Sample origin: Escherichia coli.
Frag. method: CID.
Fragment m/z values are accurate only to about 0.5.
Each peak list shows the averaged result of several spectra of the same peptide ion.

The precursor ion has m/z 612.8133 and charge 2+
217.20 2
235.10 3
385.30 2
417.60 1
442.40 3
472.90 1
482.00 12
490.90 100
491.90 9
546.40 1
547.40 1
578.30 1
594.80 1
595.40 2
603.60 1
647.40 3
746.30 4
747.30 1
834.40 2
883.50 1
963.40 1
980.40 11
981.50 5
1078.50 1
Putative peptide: MIPHVTHFDK, confident
Monoisotopic mass: 1223.6121 Da; Share of listed intensity explained: 85%; Bond coverage: 5 of 9; Residues whose order the peaks leave open: M1-I2, T6-D9
Labelled peaks: 490.90 y8^2 | 482.00 y8-H2O^2 or b8^2 | 980.40 y8 | 981.50 y8 iso1 | 746.30 y6 | 647.40 y5 | 442.40 y7^2 | 217.20 a2 | 1078.50 b9 | 747.30 y6 iso1 | 578.30 b5